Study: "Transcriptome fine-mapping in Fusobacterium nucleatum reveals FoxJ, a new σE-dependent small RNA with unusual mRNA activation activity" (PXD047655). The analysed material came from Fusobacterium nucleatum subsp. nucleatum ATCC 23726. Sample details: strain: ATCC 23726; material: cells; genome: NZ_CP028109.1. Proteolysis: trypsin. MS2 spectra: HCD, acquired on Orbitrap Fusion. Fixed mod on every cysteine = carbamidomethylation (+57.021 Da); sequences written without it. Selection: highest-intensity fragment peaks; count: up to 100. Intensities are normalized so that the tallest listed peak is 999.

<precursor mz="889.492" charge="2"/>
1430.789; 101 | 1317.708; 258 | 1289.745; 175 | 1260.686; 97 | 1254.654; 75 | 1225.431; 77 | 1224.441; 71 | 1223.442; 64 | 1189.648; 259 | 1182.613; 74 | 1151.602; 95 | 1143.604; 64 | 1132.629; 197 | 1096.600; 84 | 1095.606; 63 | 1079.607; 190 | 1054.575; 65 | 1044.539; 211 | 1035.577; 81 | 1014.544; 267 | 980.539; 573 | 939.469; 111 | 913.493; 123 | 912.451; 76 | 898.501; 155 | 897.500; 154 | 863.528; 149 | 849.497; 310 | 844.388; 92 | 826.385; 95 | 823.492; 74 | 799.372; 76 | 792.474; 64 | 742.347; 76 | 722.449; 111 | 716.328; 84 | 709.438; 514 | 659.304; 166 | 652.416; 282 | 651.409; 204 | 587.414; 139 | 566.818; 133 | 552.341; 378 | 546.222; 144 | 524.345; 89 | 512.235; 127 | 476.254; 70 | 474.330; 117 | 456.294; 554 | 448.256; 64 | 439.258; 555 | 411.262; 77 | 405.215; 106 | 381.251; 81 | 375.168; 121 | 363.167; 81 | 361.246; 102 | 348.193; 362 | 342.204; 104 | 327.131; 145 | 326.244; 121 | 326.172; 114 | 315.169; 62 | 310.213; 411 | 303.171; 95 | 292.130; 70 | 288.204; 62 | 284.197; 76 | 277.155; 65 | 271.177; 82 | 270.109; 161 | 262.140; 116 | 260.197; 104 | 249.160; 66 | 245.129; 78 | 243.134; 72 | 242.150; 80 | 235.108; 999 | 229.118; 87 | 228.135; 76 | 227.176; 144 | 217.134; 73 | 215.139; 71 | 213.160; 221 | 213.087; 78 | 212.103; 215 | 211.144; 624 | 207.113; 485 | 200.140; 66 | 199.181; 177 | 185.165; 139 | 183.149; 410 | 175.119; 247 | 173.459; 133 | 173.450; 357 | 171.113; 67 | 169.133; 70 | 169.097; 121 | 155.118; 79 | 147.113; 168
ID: AYIIGAGPGDFELLTLK
Assignment confidence: tentative, 50%
Competing matches: AYIIGAGPGDFELLTIK [tentative, 50%]
The I/L forms fit the peaks equally well.
Measured neutral mass: 1776.969 Da
Peak annotations, taking the likeliest candidate: 147.11 (y1); 207.11 (a2); 212.10 (int GPG); 235.11 (b2); 242.15 (int IGA); 260.20 (y2); 270.11 (int PGD); 284.20 (int IIG); 327.13 (int GPGD); 348.19 (b3); 361.25 (y3); 474.33 (y4); 546.22 (int PGDFE); 566.82 (y10^2+); 587.41 (y5); 659.30 (int PGDFEL); 863.53 (y7); 1035.58 (y9); 1132.63 (y10); 1189.65 (y11); 1260.69 (y12); 1317.71 (y13); 1430.79 (y14)